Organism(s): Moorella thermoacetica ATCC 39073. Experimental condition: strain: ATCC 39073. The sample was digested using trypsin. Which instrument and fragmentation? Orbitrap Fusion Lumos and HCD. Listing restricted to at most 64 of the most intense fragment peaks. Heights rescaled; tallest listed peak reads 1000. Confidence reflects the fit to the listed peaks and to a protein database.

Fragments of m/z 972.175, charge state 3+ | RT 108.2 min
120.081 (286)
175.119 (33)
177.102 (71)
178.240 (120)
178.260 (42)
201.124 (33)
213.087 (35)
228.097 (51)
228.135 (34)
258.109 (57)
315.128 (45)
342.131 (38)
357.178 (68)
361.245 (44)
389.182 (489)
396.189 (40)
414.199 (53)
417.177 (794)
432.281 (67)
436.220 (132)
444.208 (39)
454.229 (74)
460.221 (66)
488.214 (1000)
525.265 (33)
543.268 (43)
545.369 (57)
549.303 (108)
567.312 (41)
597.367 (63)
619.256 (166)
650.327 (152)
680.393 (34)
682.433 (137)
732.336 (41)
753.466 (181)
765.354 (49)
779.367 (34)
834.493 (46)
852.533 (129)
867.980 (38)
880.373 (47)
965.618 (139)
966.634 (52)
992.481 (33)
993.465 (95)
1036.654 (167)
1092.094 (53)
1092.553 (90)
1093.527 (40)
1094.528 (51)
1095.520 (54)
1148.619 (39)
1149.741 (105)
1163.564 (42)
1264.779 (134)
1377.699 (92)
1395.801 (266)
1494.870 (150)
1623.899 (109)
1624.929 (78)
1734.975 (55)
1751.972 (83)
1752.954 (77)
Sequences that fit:
  [Gln->pyro-Glu]-QTGFAMLSSASVQEVMDLALVAHLATLK: 0.99
Modifications: cyclisation to pyroglutamate on the N-terminus | Formula: C129H212N32O40S2 | Backbone bonds with an ion: 19 of 27 | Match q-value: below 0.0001 | Order not shown by the fragments: Q1-T2, G3-F4, S8-V12, T26-K28
Peak annotations: 120.081: imm. F, 201.124: int LS, 213.087: b2, 228.135: int VQ, 258.109: int QE, 357.178: int VQE, 361.245: y3, 389.182: a4, 417.177: b4, 432.281: y4, 444.208: int SVQE, 460.221: a5, 488.214: b5, 545.369: y5, 619.256: b6, 682.433: y6, 732.336: b7, 753.466: y7, 852.533: y8, 867.980: y16-NH3^2, 965.618: y9, 1036.654: y10, 1092.094: y21^2, 1148.619: y22^2, 1149.741: y11, 1264.779: y12, 1395.801: y13, 1494.870: y14, 1623.899: y15, 1734.975: y16-NH3, 1751.972: y16
Likely also present: DPEVDAFMHEALFTTLTNVDFDLNR [z=3] - 175.119: y1, 342.131: b3, 779.367: y6, 992.481: y8, 1093.527: y9